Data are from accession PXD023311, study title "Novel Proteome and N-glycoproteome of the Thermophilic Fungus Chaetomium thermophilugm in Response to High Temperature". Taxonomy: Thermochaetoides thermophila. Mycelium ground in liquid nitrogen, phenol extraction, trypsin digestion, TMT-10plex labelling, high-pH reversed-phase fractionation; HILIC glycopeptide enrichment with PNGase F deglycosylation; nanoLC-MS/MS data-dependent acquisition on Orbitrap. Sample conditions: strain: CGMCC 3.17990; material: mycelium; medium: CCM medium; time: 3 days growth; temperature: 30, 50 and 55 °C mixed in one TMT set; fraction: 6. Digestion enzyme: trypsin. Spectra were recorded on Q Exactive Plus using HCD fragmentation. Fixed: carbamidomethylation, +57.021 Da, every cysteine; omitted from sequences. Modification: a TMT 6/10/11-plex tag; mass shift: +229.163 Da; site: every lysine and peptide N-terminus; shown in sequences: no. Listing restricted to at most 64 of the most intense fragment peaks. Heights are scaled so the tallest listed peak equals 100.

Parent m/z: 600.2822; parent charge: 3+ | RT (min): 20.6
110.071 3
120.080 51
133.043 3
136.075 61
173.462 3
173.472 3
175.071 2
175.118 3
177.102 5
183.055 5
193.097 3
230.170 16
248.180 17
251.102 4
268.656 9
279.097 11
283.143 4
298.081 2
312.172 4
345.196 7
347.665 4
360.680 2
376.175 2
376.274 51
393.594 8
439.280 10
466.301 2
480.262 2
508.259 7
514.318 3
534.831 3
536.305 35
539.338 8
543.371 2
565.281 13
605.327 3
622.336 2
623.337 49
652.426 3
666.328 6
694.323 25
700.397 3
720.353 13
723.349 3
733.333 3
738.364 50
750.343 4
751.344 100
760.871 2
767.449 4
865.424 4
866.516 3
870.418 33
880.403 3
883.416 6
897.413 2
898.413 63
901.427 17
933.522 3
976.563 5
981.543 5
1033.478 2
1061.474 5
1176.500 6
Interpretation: DYGEGFYDSCK
Certainty: 0.99
Elemental formula: C74[13C]8H117N15[15N]2O26S; Precursor mass error: -2.1 ppm; Explained intensity: 83%; Bonds covered: 10 of 10; Protein match: Hedgehog receptor-like protein (CTHT_0043300, G0SAS3); Position in protein: 163-173; Observed mass: 1797.825 Da
Fragment ions: 376.27 y1 +K; 536.31 y2 +C; 268.66 y2(2+); 623.34 y3 +S; 312.17 y3(2+); 738.36 y4 +D; 901.43 y5 +Y; 345.20 b1 +D; 508.26 b2 +Y; 565.28 b3 +G; 694.32 b4 +E; 751.34 b5 +G; 898.41 b6 +F; 1061.47 b7 +Y; 1176.50 b8 +D; 605.33 y3-18; 720.35 y4-18; 360.68 y4-18(2+); 883.42 y5-18; 733.33 b5-18; 880.40 b6-18; 480.26 a2; 666.33 a4; 723.35 a5; 870.42 a6; 1033.48 a7; 251.10 internal YD-28; 279.10 internal YD; 120.08 immonium F; 133.04 immonium C(cam); 136.08 immonium Y; 230.17 tag ion